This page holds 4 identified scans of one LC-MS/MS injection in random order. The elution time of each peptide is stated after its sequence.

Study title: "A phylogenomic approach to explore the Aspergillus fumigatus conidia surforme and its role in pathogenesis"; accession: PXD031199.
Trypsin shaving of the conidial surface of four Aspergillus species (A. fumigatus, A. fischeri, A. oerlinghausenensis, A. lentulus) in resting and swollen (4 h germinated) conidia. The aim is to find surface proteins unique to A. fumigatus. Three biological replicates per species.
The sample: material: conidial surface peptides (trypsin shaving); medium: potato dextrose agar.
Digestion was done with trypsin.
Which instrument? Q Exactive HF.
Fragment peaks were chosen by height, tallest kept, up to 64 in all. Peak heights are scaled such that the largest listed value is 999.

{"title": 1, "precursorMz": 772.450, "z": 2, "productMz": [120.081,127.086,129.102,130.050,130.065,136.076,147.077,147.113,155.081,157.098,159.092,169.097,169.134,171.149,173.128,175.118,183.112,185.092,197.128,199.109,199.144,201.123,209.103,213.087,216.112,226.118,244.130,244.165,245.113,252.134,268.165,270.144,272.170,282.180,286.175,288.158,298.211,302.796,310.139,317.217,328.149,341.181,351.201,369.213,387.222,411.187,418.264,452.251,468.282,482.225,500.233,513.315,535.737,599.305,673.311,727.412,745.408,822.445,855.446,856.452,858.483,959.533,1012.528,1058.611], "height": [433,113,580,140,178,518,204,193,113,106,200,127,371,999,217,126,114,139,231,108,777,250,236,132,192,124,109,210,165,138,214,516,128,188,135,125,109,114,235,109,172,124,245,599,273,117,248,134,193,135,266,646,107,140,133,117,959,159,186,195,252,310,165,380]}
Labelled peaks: 147.113 y1 +K | 317.217 y3 +AV | 418.264 y4 +T | 745.408 y7 +PTE | 858.483 y8 +L | 959.533 y9 +T | 1058.611 y10 +V | 199.144 b2 +VV | 286.175 b3 +S | 387.222 b4 +T | 129.102 y1-H2O | 268.165 b3-H2O | 369.213 b4-H2O | 468.282 b5-H2O | 171.149 a2 | 310.139 int PTE-H2O | 328.149 int PTE | 500.233 int PTETA | 599.305 int PTETAV
Candidates, best first:
* VVSTVVTLPTETAVK - near certain
tR = 50.4 min

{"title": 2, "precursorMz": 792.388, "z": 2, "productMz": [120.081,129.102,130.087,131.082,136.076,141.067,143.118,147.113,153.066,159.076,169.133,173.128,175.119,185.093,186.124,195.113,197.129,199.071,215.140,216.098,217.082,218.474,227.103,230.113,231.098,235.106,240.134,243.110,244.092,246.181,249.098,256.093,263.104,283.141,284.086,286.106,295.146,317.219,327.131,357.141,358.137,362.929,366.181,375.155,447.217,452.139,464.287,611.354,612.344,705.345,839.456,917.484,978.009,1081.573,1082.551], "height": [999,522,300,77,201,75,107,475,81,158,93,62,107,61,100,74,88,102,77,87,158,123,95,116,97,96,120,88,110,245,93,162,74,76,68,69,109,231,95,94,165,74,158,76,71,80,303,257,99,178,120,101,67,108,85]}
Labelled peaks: 147.113 y1 +K | 246.181 y2 +V | 317.219 y3 +A | 464.287 y4 +F | 611.354 y5 +F | 839.456 y7 +DI | 1081.573 y9 +NQ | 159.076 b2 +AS | 375.155 b4 +DT | 129.102 y1-H2O | 130.087 y1-NH3 | 141.067 b2-H2O | 256.093 b3-H2O | 357.141 b4-H2O | 131.082 a2 | 199.071 int DT-H2O | 216.098 int QD-CO | 217.082 int DT | 230.113 int TQ | 243.110 int QN | 244.092 int QD | 295.146 int FF | 358.137 int NQD | 366.181 int FFA | 120.081 F immonium
Candidates, best first:
* ASDTQNQDIFFAVK - near certain
tR = 52.1 min

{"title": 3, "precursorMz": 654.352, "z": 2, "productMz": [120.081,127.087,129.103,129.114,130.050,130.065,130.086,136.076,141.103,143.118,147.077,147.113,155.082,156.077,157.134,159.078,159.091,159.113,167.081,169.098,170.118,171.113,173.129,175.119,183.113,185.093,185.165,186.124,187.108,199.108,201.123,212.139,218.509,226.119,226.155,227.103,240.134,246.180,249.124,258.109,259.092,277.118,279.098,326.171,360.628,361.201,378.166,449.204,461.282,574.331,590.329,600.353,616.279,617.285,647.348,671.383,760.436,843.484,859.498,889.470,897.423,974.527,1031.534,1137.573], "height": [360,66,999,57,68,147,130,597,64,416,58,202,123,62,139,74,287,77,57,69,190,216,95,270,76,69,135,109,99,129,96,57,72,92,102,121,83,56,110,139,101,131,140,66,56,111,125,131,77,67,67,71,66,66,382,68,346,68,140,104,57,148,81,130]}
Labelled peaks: 175.119 y1 +R | 461.282 y4 +GKT | 590.329 y5 +E | 647.348 y6 +G | 760.436 y7 +I | 859.498 y8 +V | 974.527 y9 +D | 171.113 b2 +AV | 449.204 b4 +YD | 143.118 a2 | 378.166 int VYD | 129.114 R immonium | 136.076 Y immonium
Candidates, best first:
* AVYDVIGEGKTR - near certain
tR = 41.9 min

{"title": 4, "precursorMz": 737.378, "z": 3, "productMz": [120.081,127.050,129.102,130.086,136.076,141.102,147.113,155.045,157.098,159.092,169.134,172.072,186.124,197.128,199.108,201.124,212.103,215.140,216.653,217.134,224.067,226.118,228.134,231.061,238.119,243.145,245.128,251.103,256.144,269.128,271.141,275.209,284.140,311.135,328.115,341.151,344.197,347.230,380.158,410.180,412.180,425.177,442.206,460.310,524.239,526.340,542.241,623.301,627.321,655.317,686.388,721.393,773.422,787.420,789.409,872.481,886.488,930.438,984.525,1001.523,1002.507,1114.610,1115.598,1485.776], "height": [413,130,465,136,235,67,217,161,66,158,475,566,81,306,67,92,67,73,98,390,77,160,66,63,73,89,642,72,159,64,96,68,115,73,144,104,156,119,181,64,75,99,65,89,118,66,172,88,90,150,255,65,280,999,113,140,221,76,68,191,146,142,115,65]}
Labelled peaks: 147.113 y1 +K | 275.209 y2 +K | 686.388 y6 | 773.422 y7 +S | 872.481 y8 +V | 1001.523 y9 +E | 1114.610 y10 +I | 1485.776 y14 | 172.072 b2 +GN | 271.141 b3 +V | 442.206 b5 +GN | 129.102 y1-H2O | 130.086 y1-NH3 | 155.045 b2-NH3 | 311.135 b4-NH3 | 425.177 b5-NH3 | 243.145 a3 | 655.317 int PWGSNI | 159.092 W immonium
Candidates, best first:
* GNVGNPWGSNIIEVSPENAKK - near certain
tR = 50.4 min